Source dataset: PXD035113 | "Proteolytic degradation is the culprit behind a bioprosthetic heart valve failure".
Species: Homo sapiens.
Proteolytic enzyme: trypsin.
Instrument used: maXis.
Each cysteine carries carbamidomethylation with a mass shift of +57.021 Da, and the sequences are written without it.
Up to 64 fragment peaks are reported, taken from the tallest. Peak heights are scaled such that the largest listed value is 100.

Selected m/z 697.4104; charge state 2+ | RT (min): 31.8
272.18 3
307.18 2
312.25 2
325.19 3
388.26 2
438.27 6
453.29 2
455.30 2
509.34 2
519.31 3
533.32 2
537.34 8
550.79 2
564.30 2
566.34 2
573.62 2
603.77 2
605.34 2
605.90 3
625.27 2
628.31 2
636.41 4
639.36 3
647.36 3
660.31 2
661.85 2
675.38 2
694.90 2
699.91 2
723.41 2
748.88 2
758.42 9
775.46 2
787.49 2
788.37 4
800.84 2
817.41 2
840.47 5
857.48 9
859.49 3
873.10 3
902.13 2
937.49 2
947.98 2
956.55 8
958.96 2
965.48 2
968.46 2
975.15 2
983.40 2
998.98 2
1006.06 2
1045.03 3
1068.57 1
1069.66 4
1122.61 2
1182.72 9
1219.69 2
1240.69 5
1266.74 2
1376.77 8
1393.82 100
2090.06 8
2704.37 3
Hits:
1. QT[Dehydrated]IIVVLENVQR (85%)
Mods: dehydration on T2
Theoretical neutral mass: 1392.8089 Da
Precursor error: -1.9 ppm
Explained intensity: 58%
Bonds covered: 6 of 11
Protein match: Apolipoprotein B-100 (APOB, P04114)
Position in protein: 2086-2097
Precursor neutral mass: 1392.806 Da
Residues the ladder does not order: Q1-T2, L7-Q11
Fragment annotation:
| m/z | ion |
|---|---|
| 758.42 | y6 |
| 857.48 | y7 +V |
| 956.55 | y8 +V |
| 1182.72 | y10 +II |
| 325.19 | b3 +QT[Dehydrated]I |
| 438.27 | b4 +I |
| 537.34 | b5 +V |
| 636.41 | b6 +V |
| 1219.69 | b11 |
| 628.31 | y5-NH3 |
| 840.47 | y7-NH3 |
| 307.18 | b3-H2O |
| 509.34 | a5 |
| 1393.82 | precursor |